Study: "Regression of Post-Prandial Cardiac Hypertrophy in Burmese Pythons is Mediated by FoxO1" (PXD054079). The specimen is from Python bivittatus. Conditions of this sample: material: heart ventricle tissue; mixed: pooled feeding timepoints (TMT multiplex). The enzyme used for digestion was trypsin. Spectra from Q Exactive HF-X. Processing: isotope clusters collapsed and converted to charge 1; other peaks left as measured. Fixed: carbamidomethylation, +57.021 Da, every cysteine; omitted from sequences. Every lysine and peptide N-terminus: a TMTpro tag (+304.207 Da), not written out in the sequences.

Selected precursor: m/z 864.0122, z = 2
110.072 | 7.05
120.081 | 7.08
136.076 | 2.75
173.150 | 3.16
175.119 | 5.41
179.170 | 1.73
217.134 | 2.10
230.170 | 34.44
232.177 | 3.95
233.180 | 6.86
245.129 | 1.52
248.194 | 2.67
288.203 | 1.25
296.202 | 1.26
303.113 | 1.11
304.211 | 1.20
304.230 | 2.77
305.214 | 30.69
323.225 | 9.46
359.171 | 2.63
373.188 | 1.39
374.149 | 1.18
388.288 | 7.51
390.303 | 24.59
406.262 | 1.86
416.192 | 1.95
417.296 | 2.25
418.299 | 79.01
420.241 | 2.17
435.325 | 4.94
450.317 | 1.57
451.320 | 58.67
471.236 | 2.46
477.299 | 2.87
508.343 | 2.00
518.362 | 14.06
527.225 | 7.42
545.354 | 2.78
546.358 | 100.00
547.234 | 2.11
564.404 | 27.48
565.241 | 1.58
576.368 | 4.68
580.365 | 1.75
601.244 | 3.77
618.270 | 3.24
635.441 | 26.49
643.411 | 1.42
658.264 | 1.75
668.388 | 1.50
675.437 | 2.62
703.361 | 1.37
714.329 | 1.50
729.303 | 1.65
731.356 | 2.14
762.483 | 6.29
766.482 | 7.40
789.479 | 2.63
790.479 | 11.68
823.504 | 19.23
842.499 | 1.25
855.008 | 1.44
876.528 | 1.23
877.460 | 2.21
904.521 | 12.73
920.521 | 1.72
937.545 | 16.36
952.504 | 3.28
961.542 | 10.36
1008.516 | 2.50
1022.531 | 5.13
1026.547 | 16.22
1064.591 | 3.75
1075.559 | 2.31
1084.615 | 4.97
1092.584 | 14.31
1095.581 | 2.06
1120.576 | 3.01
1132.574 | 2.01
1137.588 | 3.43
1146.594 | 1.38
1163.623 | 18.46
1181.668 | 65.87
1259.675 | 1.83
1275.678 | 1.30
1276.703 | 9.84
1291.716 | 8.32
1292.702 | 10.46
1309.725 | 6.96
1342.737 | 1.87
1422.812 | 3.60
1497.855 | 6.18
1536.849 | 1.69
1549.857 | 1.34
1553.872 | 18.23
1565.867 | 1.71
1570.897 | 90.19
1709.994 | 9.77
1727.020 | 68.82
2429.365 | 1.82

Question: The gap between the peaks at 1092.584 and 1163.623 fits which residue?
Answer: gap=71.039; residue=alanine (A); residue mass=71.037

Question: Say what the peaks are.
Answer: y1 (451.320), y2 (564.404), y3 (635.441), y4 (766.482), y5 (823.504), y6 (937.545), y7 (1084.615), y8 (1181.668), y9 (1309.725), b1 (418.299), b2 (546.358), b3 (643.411), b4 (790.479), b5 (904.521), b6 (961.542), b7 (1092.584), b8 (1163.623), b9 (1276.703), y6-NH3 (920.521), y9-NH3 (1292.702), b7-NH3 (1075.559), b8-NH3 (1146.594), b9-NH3 (1259.675), a1 (390.303), a2 (518.362), a4 (762.483), a5 (876.528), a7 (1064.591), precursor-H2O^2 (855.008), precursor (1727.020), PF-CO internal (217.134), PF internal (245.129), NGM internal (303.113), PFN internal (359.171), QPF internal (373.188), NGMA internal (374.149), PFNG internal (416.192), PFNGM internal (547.234), PFNGMA internal (618.270), Imm-F (120.081), tag ion (305.214)

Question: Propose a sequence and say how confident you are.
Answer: LQPFNGMALK (confidence 0.99)

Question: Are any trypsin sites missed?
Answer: No missed cleavages.

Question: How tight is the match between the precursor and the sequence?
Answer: By calculation the m/z is 864.0121, which means an error of +0.1 ppm.